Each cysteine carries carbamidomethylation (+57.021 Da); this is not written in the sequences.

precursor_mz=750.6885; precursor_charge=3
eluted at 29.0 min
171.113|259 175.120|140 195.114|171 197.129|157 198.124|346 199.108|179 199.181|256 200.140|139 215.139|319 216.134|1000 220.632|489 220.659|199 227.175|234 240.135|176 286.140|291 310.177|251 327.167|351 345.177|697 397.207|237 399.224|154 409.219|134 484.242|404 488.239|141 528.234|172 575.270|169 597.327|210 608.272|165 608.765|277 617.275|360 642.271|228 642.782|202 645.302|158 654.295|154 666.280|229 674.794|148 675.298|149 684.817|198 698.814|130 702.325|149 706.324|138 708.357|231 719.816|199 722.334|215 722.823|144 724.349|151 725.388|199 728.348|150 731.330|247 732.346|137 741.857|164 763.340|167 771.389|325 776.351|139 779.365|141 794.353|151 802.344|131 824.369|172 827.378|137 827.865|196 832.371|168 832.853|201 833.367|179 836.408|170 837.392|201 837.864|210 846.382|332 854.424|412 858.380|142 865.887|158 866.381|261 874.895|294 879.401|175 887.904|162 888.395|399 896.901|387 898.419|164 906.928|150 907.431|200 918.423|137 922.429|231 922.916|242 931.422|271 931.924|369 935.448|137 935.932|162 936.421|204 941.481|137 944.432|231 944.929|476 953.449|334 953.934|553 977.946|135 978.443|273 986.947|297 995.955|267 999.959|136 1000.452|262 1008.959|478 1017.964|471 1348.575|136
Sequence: SKELTTEIDNNIEQISSYK, carrying a potassium ion in place of a proton (+37.956 Da) at an undetermined site (strong)
Organism: Homo sapiens
Ions assigned:
197.129 → internal-LT-H2O
198.124 → b2-H2O
199.108 → y3++
215.139 → internal-LT
216.134 → b2
220.632 → b4-H2O++
310.177 → y2
327.167 → b3-H2O
345.177 → b3
397.207 → y3
484.242 → y4
528.234 → b9++
597.327 → y5
642.271 → b11++
666.280 → y11-NH3++
674.794 → y11++
675.298 → y11++ isotope
698.814 → b12++
708.357 → y6-NH3
722.334 → y12-H2O++
722.823 → y12-NH3++
725.388 → y6
731.330 → y12++
763.340 → b13++
771.389 → b7-H2O
827.378 → b14++
836.408 → y7-H2O
837.392 → y7-NH3
837.864 → y14-NH3++
846.382 → y14++
854.424 → y7
874.895 → b15-H2O++
887.904 → y15-H2O++
888.395 → y15-NH3++
896.901 → y15++
918.423 → b16-H2O++
944.432 → y16-H2O++
944.929 → y16-NH3++
953.449 → y16++
1008.959 → y17-H2O++
1017.964 → y17++
1348.575 → y11

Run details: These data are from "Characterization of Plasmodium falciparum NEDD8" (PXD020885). Material from Saccharomyces cerevisiae was analysed. The study asks whether Plasmodium falciparum NEDD8 is a functional NEDD8 that conjugates to cullins. HA-tagged PfNEDD8 or yeast Rub1 was expressed in a Saccharomyces cerevisiae rub1 deletion strain, and anti-HA immunoprecipitates were analysed by mass spectrometry in three independent experiments. Immunoprecipitates from the wild type strain served as the negative control. Conditions of this sample: strain: BY4741; material: anti-HA immunoprecipitate of cell lysate; genotype: rub1 deletion expressing HA-tagged yeast Rub1; treatment: anti-HA immunoprecipitation; medium: YPD; extract: in-gel tryptic digest. The enzyme used for digestion was trypsin. Acquisition: HCD on Q Exactive HF.